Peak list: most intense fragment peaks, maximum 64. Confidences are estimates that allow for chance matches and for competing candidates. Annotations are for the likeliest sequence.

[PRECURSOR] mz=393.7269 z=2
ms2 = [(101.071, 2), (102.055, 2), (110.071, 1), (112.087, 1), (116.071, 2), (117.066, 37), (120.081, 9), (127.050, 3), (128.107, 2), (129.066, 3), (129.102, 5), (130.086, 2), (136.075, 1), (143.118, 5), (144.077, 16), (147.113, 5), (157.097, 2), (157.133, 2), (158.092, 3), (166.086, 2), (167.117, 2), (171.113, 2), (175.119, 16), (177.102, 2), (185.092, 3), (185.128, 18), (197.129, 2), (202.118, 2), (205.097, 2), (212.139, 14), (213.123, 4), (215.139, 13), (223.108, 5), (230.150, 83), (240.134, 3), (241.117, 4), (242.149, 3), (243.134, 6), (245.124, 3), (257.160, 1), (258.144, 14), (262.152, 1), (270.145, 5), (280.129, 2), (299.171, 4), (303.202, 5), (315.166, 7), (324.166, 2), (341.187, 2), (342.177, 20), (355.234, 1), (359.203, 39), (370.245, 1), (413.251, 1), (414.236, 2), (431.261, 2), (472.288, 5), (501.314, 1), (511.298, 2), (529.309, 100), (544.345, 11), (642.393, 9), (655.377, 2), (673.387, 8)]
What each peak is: 112.087 immonium R-NH3 | 117.066 a(1) | 143.118 internal-LG-CO | 157.097 internal-PS-CO | 158.092 y(1)-NH3 | 171.113 internal-LG | 175.119 y(1) | 185.092 internal-PS | 230.150 a(2) | 240.134 b(2)-H2O | 245.124 y(2)-NH3 | 258.144 b(2) | 262.152 y(2) | 315.166 b(3) | 342.177 y(3)-NH3 | 359.203 y(3) | 472.288 y(4) | 511.298 y(5)-H2O | 529.309 y(5) | 642.393 y(6)
Proposed peptide: (+57.02)-SLGIPSR
Confidence: 85%
Close rivals: nothing close
Monoisotopic mass: 785.4396 Da
Precursor error: -0.4 ppm
Intensity explained: 66%
Backbone bonds with an ion: 6 of 6
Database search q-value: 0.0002

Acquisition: Material from Homo sapiens was analysed. Experimental condition: material: skin stratum corneum (tape strip); clinical group: actinic keratosis lesion. Protease: trypsin. Instrument: Q Exactive; fragmentation: HCD.